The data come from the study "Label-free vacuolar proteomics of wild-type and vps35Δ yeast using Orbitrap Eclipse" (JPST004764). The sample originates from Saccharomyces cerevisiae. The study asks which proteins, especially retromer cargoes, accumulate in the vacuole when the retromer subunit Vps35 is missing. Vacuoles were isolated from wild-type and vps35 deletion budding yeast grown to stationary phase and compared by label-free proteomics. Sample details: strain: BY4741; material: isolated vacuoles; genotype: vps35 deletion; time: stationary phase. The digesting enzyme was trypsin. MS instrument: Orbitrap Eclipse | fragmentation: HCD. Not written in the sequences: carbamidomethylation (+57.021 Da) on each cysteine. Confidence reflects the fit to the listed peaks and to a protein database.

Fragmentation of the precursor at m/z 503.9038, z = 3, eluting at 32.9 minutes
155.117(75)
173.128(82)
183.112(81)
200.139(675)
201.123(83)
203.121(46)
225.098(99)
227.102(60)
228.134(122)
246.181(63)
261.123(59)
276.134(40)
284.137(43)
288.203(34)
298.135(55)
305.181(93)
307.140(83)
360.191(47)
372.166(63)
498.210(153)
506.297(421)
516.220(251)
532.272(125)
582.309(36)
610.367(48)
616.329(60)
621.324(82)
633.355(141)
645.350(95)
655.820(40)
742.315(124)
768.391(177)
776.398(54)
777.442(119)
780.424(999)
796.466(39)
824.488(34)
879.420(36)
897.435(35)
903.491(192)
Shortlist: {"SHFGSPEFDPYVK": "secure"}
Modified residues: none
Elemental formula: C71H96N16O21
Theoretical neutral mass: 1508.6936 Da
Error: -2.7 ppm
Bonds covered: 8 of 12
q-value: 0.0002
Source protein: Ectonucleotide pyrophosphatase/phosphodiesterase 1 (NPP1, P25353)
Neutral mass: 1508.690 Da
Specificity: one end was not made by the enzyme
What each peak is: y4 (506.297) | b5 (516.220) | y6 (768.391) | b5-H2O (498.210) | b7 (742.315) | b2 (225.098) | b6^2 (307.140) | y5 (621.324) | y2 (246.181) | b3 (372.166) | b6-H2O^2 (298.135) | int PYV (360.191) | y7-H2O (879.420) | y7 (897.435)